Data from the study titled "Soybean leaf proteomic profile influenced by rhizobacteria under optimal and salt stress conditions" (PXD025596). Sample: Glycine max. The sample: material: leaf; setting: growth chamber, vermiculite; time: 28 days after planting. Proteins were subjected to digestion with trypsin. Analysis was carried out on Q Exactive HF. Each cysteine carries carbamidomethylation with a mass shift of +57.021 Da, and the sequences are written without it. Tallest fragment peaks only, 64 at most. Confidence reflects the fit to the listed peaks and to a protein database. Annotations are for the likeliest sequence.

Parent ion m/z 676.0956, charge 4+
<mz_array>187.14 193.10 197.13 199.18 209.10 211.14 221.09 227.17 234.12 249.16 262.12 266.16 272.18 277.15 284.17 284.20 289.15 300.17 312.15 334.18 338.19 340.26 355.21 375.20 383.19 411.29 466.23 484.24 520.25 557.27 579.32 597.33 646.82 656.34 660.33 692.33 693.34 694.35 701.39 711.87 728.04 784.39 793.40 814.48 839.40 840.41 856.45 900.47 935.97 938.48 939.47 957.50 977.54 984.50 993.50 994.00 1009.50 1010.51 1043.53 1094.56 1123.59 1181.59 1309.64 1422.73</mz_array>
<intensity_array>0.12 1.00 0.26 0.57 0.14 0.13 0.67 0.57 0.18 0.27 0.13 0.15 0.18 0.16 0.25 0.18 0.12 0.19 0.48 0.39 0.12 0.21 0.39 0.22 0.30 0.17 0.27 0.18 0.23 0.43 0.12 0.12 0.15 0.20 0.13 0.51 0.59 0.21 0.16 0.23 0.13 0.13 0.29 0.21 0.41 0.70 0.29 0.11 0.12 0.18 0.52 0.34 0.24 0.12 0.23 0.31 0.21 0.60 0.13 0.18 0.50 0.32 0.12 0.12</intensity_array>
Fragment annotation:
y(2): 284.17
y(3): 355.21
y(5): 557.27
y(6): 656.34
y(8): 856.45
y(9): 957.50
y(10): 1094.56
y(11): 1181.59
y(12): 1309.64
y(13): 1422.73
y(13)++: 711.87
y(14)++: 793.40
y(16)++: 900.47
y(18)++: 993.50
y(20)+++: 728.04
b(2): 221.09
b(3): 334.18
b(4): 520.25
y(2)-H2O: 266.16
y(12)-NH3++: 646.82
y(14)-H2O++: 784.39
y(18)-H2O++: 984.50
a(2): 193.10
int PV: 197.13
int AH: 209.10
int YI-CO: 249.16
int IW-CO: 272.18
int YI: 277.15
int IW: 300.17
int PVD: 312.15
int PVDA: 383.19
int PVDAT: 484.24
y(18)++ isotope: 994.00
Peptide call: GYIWPVDATLYLQSHTSLVSDAHK (confident, 99%)
Formula: C124H185N31O37
Calculated mass: 2700.3548 Da
Intensity explained: 51%
Backbone bonds with an ion: 16 of 23
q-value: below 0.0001
Probably mixed in: LIIAVFPSFGER, charge 2, m/z 674.88; its peaks: b(2) 227.17, b(3) 340.26, b(4) 411.29, y(6) 692.33, y(7) 839.40, y(8) 938.48, y(9) 1009.50